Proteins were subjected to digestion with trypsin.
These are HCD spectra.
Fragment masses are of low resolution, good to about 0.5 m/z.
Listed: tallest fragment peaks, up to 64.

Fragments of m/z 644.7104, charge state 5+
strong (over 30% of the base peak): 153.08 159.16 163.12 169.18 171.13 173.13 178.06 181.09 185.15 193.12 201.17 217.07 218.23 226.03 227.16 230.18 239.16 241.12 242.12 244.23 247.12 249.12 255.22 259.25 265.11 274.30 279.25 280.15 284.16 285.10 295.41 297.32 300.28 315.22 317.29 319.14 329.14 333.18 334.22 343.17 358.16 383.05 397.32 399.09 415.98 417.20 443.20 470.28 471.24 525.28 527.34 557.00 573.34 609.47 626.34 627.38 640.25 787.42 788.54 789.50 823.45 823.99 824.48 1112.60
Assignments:
ion	m/z
y2	218.23
y3	319.14
b2	244.23
b3(2+)	171.13
b4	470.28
b5	527.34
b7	787.42
Candidate peptides: {"KDPEGLFLQDNIVAEFSVDENGH[+57.0215]MSATAK": "15%", "KDPEGLFLQDNIVAEFSVDENGHM[+57.0215]SATAK": "5%", "KDPEGLFLQDNIVAEFSVDE[+57.0215]NGHMSATAK": "5%"}
Positional isomers that this scan does not fully resolve.